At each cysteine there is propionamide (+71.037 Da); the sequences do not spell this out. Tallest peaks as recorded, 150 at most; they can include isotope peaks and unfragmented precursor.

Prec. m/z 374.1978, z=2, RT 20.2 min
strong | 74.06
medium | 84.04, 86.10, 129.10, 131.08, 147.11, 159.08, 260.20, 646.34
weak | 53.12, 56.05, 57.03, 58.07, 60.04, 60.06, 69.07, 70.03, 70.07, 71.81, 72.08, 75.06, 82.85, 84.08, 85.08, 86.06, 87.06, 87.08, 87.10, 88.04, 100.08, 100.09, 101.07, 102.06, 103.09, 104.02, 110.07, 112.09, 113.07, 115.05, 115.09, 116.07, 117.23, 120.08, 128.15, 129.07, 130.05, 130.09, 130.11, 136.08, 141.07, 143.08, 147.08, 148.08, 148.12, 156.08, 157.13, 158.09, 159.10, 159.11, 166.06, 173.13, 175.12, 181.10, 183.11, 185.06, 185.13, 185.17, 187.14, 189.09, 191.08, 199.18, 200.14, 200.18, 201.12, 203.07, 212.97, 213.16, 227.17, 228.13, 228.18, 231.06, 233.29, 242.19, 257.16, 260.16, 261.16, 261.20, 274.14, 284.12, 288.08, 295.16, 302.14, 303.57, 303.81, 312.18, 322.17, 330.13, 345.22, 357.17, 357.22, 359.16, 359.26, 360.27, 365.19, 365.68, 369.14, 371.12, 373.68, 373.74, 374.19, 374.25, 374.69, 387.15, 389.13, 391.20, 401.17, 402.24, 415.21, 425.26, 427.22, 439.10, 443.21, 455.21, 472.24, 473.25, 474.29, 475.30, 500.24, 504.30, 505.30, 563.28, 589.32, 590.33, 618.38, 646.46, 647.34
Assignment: TGDVDLK (highly likely, 90%)
Matched intensity: 59%; Bonds covered: 5 of 6; Protein match: Sp110 nuclear body protein transcript variant 2 (SP110, A0A0N6XEE6); Position in protein: 458-464; Protein's organism: Bos taurus; Measured neutral mass: 746.381 Da
Peak annotations: 72.08 = imm. V | 74.06 = a1 | 75.06 = a1 M+1 | 84.08 = imm. K-NH3 | 85.08 = imm. K-NH3 M+1 | 86.10 = imm. L/I | 87.10 = imm. L/I M+1 | 88.04 = imm. D | 129.10 = y1-H2O | 130.09 = y1-NH3 | 130.11 = y1-H2O M+1 | 131.08 = a2 | 141.07 = b2-H2O | 147.11 = y1 | 148.12 = y1 M+1 | 159.08 = b2 | 242.19 = y2-H2O | 260.20 = y2 | 261.20 = y2 M+1 | 295.16 = y5++ | 330.13 = int DVD | 357.22 = y3-H2O | 365.19 = precursor-H2O++ | 365.68 = precursor-NH3++ | 387.15 = int GDVD | 443.21 = int DVDL | 474.29 = y4 | 475.30 = y4 M+1 | 589.32 = y5 | 590.33 = y5 M+1 | 646.34 = y6 | 647.34 = y6 M+1

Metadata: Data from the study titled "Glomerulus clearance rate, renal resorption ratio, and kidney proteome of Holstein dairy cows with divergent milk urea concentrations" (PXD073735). The biological material was derived from Bos taurus. Sample details: strain: German Holstein; material: kidney cortex and medulla; medium: total mixed ration, 15% crude protein. The peptides come from proteins digested with trypsin. Analysis was carried out on Q Exactive HF.